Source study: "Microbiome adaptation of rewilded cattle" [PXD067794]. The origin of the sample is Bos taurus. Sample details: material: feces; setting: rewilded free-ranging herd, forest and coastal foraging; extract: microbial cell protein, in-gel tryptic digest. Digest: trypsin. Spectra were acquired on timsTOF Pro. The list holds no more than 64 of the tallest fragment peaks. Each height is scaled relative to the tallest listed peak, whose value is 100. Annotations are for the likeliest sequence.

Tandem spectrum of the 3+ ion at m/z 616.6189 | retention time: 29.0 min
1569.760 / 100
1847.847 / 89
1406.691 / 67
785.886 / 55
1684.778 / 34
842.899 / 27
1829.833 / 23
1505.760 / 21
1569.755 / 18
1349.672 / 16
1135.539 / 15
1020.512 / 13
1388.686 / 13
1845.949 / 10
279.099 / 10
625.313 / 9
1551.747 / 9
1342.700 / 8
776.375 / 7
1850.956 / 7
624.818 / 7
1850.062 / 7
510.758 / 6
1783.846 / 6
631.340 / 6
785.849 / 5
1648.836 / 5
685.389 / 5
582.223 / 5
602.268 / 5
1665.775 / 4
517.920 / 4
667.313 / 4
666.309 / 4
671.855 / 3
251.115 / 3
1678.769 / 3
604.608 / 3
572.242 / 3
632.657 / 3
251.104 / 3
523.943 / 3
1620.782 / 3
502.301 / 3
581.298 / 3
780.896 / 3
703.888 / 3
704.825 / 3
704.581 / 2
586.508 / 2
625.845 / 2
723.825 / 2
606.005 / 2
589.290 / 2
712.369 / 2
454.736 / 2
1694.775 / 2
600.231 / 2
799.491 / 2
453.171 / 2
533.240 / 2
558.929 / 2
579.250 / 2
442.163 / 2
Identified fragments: {"502.301": "y4", "631.340": "y5 +E", "1020.512": "y8 +NM(ox)K", "510.758": "y8 2+", "1135.539": "y9 +D", "624.818": "y10 2+ +L", "1349.672": "y11 +T", "1406.691": "y12 +G", "1569.755": "y13 +Y", "1684.778": "y14 +D", "842.899": "y14 2+", "279.099": "b2 +YD", "442.163": "b3 +Y", "600.231": "b5 +GT", "1342.700": "y12-CH4SO", "1388.686": "y12-H2O", "1505.760": "y13-CH4SO", "1551.747": "y13-H2O", "776.375": "y13-H2O 2+", "1620.782": "y14-CH4SO", "582.223": "b5-H2O", "251.104": "a2", "1847.847": "precursor"}
Candidate: YDYGTLDNM(ox)KEVVER - 99%
Mods: oxidation on M9; Theoretical neutral mass: 1846.8407 Da; Precursor error: -3.2 ppm; Intensity explained: 55%; Bonds covered: 9 of 14; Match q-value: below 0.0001; Precursor neutral mass: 1846.835 Da; Residues the ladder does not order: N8-K10, V12-R15